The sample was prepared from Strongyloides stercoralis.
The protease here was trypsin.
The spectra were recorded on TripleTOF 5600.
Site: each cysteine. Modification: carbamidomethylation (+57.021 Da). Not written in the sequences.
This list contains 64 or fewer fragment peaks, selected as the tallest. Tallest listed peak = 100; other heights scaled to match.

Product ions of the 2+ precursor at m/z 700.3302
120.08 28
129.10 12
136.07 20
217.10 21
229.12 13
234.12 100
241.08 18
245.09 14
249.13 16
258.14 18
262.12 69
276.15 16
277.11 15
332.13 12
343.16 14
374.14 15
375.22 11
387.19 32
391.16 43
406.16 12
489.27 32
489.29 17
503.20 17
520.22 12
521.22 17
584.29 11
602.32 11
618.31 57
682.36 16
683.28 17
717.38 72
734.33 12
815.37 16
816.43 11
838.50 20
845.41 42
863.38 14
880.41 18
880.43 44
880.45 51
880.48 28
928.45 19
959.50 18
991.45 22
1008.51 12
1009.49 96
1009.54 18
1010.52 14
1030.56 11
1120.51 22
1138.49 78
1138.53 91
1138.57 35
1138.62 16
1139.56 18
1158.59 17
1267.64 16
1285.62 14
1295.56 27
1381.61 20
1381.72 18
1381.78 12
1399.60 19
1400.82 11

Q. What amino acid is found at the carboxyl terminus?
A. K, lysine.

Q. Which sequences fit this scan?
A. NFEEYVENVEK (0.99)

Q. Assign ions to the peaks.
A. imm(F) at 120.08; y1-H2O at 129.10; imm(Y) at 136.07; internal VE at 229.12; a2 at 234.12; b2-NH3 at 245.09; y2-H2O at 258.14; b2 at 262.12; y2 at 276.15; internal VEN at 343.16; b3 at 391.16; internal FEE at 406.16; y4 at 489.27; y5 at 618.31; b5 at 683.28; y6 at 717.38; y7 at 880.43; y8 at 1009.49; y9-H2O at 1120.51; y9 at 1138.53

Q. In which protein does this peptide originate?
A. DUF148 domain-containing protein (A0AAF5DHQ7), residues 252 to 262 (other genes whose proteins hold it: 1).

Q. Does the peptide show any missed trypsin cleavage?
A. None.